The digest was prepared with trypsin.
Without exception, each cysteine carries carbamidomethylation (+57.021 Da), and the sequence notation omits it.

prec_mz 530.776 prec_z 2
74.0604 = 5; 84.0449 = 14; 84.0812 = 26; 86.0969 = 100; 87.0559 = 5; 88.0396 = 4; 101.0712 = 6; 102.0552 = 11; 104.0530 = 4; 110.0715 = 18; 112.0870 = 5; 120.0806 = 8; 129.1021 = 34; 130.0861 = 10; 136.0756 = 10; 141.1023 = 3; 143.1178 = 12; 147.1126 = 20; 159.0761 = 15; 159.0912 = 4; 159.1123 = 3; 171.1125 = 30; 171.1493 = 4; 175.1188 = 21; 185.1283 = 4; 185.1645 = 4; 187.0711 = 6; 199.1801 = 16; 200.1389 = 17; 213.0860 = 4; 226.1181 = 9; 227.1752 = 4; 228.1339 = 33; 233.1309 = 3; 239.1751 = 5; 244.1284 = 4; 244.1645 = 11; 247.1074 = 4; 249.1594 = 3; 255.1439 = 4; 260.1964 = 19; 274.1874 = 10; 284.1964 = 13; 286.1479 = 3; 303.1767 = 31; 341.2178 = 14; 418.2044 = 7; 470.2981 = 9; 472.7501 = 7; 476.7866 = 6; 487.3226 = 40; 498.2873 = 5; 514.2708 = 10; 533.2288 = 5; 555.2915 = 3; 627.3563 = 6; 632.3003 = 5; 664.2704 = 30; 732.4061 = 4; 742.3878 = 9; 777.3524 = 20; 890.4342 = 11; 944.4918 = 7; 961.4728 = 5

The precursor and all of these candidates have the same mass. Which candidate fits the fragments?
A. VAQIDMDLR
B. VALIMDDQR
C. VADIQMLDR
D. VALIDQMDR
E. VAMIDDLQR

VALIMDDQR, option B.

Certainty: 0.99
Peak assignments: 175.1188 [y1]; 303.1767 [y2]; 418.2044 [y3]; 533.2288 [y4]; 664.2704 [y5]; 777.3524 [y6]; 890.4342 [y7]; 961.4728 [y8]; 171.1125 [b2]; 284.1964 [b3]; 286.1479 [y2-NH3]; 143.1178 [a2]; 84.0449 [Imm-Q-NH3]; 86.0969 [Imm-L/I]; 88.0396 [Imm-D]; 101.0712 [Imm-Q]; 104.0530 [Imm-M]; 112.0870 [Imm-R-NH3]